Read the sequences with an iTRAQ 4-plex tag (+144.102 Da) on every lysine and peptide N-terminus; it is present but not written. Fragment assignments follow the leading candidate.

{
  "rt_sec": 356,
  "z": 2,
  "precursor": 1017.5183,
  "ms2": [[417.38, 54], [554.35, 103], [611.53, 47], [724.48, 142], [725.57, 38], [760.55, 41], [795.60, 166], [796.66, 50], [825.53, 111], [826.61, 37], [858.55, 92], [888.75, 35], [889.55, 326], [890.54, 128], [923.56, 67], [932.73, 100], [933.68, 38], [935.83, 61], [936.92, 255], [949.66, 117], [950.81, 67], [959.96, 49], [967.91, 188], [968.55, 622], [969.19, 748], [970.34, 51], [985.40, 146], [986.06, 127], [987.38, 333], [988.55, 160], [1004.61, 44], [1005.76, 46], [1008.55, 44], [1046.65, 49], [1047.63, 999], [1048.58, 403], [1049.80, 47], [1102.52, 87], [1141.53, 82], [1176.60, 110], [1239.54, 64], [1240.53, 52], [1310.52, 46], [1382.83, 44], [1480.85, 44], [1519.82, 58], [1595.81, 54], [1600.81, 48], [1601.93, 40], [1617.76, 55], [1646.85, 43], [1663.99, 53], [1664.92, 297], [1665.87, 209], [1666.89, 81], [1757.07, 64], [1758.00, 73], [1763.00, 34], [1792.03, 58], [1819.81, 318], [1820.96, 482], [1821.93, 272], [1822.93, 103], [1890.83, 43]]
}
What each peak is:
* 858.55 = y5
* 987.38 = y6 +E
* 1102.52 = y7 +D
* 1239.54 = y8 +H
* 1310.52 = y9 +A
* 1617.76 = y12 +HGL
* 417.38 = b1 +K
* 554.35 = b2 +H
* 611.53 = b3 +G
* 724.48 = b4 +L
* 795.60 = b5 +A
* 932.73 = b6 +H
* 1047.63 = b7 +D
* 1176.60 = b8 +E
* 1595.81 = b10 +M[Oxidation]K
* 1763.00 = b11 +S[Phospho]
* 889.55 = y6-H3PO4
* 1004.61 = y7-H3PO4
* 1141.53 = y8-H3PO4
* 1382.83 = y11-H3PO4
* 1519.82 = y12-H3PO4
* 1600.81 = y12-NH3
* 1664.92 = b11-H3PO4
* 968.55 = parent-H3PO4 2+
* 1008.55 = parent-H2O 2+
* 725.57 = b4 iso1
* 796.66 = b5 iso1
* 890.54 = y6-H3PO4 iso1
* 933.68 = b6 iso1
* 988.55 = y6 iso1
* 1048.58 = b7 iso1
* 1240.53 = y8 iso1
* 1601.93 = y12-NH3 iso1
* 1665.87 = b11-H3PO4 iso1
Interpretation: KHGLAHDEM[Oxidation]KS[Phospho]PR
Estimated confidence: near certain
Other possibilities: none found
Mods: oxidation on M9 and phosphorylation on S11; Monoisotopic mass: 2033.0243 Da; Mass error: -1.1 ppm; Share of listed intensity explained: 57%; Protein: Thyroid hormone receptor-associated protein 3 (THRAP3, Q9Y2W1); Location: 688-700; Taxon: Homo sapiens; Residues the ladder does not order: M9-K10, P12-R13

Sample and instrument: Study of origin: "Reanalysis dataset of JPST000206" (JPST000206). Sample origin: Homo sapiens. Experimental condition: strain: HCT116; material: cells; extract: IMAC phosphopeptide enrichment; itraq mix: metastatic clone (116, 117) and non-metastatic parent clone (114, 115). The peptides result from digestion with trypsin. Acquired on LTQ Orbitrap Velos. The fragment scans are low resolution (about ±0.5 m/z).